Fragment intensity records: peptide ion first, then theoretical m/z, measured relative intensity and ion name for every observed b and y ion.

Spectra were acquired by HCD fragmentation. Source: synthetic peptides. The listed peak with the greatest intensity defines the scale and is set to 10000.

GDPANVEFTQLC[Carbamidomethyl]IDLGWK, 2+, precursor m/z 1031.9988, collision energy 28
m=147.11 h=1111 (y1)
m=270.11 h=1111 (b3)
m=333.19 h=317 (y2)
m=341.15 h=1428 (b4)
m=390.21 h=3809 (y3)
m=455.19 h=3650 (b5)
m=503.30 h=3650 (y4)
m=554.26 h=10000 (b6)
m=618.32 h=3491 (y5)
m=683.30 h=3333 (b7)
m=731.41 h=1428 (y6)
m=830.37 h=2380 (b8)
m=891.44 h=5713 (y7)
m=931.42 h=1270 (b9)
m=945.97 h=9204 (y16(2+))
m=1004.52 h=5078 (y8)
m=1059.47 h=1111 (b10)
m=1132.58 h=3491 (y9)
m=1172.56 h=952 (b11)
m=1233.63 h=7461 (y10)
m=1380.70 h=7144 (y11)
m=1509.74 h=9204 (y12)
m=1608.81 h=1587 (y13)
m=1722.85 h=793 (y14)

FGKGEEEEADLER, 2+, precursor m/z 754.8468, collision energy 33
m=175.12 h=3201 (y1)
m=205.10 h=400 (b2)
m=304.16 h=400 (y2)
m=333.19 h=1100 (b3)
m=390.21 h=1500 (b4)
m=417.25 h=3301 (y3)
m=519.26 h=1300 (b5)
m=532.27 h=800 (y4)
m=603.31 h=2300 (y5)
m=648.30 h=800 (b6)
m=652.80 h=5200 (y11(2+))
m=681.31 h=3701 (y12(2+))
m=732.35 h=2100 (y6)
m=777.34 h=400 (b7)
m=861.39 h=2900 (y7)
m=906.38 h=400 (b8)
m=990.44 h=3501 (y8)
m=1092.45 h=400 (b10)
m=1119.48 h=2000 (y9)
m=1176.50 h=10000 (y10)
m=1304.60 h=200 (y11)
m=1361.62 h=200 (y12)

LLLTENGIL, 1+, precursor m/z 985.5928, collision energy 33
m=132.10 h=100 (y1)
m=227.18 h=10000 (b2)
m=245.19 h=400 (y2)
m=340.26 h=2300 (b3)
m=441.31 h=1899 (b4)
m=545.29 h=100 (y5)
m=570.35 h=700 (b5)
m=646.34 h=200 (y6)
m=684.39 h=400 (b6)
m=741.41 h=2800 (b7)
m=854.50 h=200 (b8)

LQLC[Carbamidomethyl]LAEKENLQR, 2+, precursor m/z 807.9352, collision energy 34
m=175.12 h=2200 (y1)
m=242.15 h=10000 (b2)
m=303.18 h=700 (y2)
m=355.23 h=1899 (b3)
m=416.26 h=500 (y3)
m=494.26 h=400 (y8(2+))
m=515.26 h=700 (b4)
m=530.30 h=2100 (y4)
m=550.81 h=700 (y9(2+))
m=630.82 h=1600 (y10(2+))
m=659.35 h=2400 (y5)
m=687.36 h=2000 (y11(2+))
m=751.39 h=900 (y12(2+))
m=787.44 h=4199 (y6)
m=916.48 h=4199 (y7)
m=987.52 h=7798 (y8)
m=1100.61 h=4600 (y9)
m=1199.61 h=100 (b10)
m=1260.64 h=5801 (y10)
m=1373.72 h=5098 (y11)

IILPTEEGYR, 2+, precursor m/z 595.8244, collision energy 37
m=175.12 h=900 (y1)
m=227.18 h=7002 (b2)
m=338.18 h=100 (y2)
m=340.26 h=200 (b3)
m=395.20 h=1801 (y3)
m=426.20 h=2800 (y7(2+))
m=482.74 h=200 (y8(2+))
m=524.25 h=1500 (y4)
m=653.29 h=1500 (y5)
m=754.34 h=2800 (y6)
m=851.39 h=10000 (y7)
m=964.47 h=3301 (y8)
m=1077.56 h=300 (y9)

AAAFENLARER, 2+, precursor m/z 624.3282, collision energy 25
m=143.08 h=1801 (b2)
m=175.12 h=10000 (y1)
m=214.12 h=2300 (b3)
m=304.16 h=400 (y2)
m=361.19 h=600 (b4)
m=379.72 h=3701 (y6(2+))
m=444.24 h=1500 (y7(2+))
m=490.23 h=600 (b5)
m=517.77 h=1400 (y8(2+))
m=531.30 h=700 (y4)
m=553.29 h=1300 (y9(2+))
m=717.36 h=700 (b7)
m=887.47 h=900 (y7)
m=944.49 h=900 (b9)
m=1073.54 h=4700 (b10)

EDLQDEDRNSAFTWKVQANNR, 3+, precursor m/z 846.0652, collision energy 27
m=415.24 h=1666 (y7(2+))
m=474.24 h=1666 (y4)
m=602.30 h=5000 (y5)
m=701.37 h=10000 (y6)
m=829.46 h=5000 (y7)
m=967.95 h=1666 (b16(2+))
m=1015.54 h=1666 (y8)
m=1025.99 h=1666 (y17(2+))